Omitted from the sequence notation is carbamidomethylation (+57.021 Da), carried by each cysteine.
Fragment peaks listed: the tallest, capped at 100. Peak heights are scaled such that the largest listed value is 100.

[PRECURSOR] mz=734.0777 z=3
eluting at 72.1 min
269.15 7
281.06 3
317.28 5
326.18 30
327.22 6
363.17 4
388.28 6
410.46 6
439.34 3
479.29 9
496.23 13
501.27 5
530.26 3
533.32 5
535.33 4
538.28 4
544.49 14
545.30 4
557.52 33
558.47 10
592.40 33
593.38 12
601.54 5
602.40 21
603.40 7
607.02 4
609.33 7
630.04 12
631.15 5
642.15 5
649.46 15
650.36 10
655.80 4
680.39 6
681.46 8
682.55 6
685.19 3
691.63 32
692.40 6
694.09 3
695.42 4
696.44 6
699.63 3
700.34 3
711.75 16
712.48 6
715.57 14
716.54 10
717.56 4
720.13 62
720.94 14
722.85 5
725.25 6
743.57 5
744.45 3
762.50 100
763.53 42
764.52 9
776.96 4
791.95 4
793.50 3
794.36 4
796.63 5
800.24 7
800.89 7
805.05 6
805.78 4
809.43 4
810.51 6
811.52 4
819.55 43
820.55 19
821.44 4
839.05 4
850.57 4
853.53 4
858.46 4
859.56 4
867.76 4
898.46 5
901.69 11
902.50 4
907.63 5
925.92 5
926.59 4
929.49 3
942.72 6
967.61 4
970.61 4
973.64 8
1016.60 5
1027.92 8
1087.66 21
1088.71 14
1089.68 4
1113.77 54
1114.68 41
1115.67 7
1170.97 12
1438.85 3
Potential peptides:
1. HLDLIGIGPGNPDWITLAAVK 99%
Modified residues: none
Explained intensity: 61%
Backbone bonds with an ion: 15 of 20
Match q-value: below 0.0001
Organism: Cutibacterium granulosum
Order not shown by the fragments: H1-L4, P9-G10, A19-V20
Fragment assignments: 317.28 y3+ | 388.28 y4+ | 479.29 b4+ | 544.49 b11++ | 557.52 y10++ | 592.40 b5+ | 593.38 b5+ M+1 | 602.40 y6+ | 603.40 y6+ M+1 | 649.46 b6+ | 691.63 y13++ | 715.57 y7+ | 720.13 y14++ | 743.57 b14++ | 762.50 b7+ | 763.53 b7+ M+1 | 805.05 y16++ | 819.55 b8+ | 820.55 b8+ M+1 | 850.57 b16++ | 901.69 y8+ | 902.50 y8+ M+1 | 942.72 b18++ | 973.64 b10+ | 1016.60 y9+ | 1027.92 b20++ | 1087.66 b11+ | 1088.71 b11+ M+1 | 1113.77 y10+ | 1114.68 y10+ M+1 | 1438.85 y14+

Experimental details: The analysed material came from Cutibacterium granulosum DSM 20700. Proteins were digested with trypsin. MS2 spectra: CID, acquired on Orbitrap Fusion Lumos. Expect fragment mass errors of up to 0.5 m/z.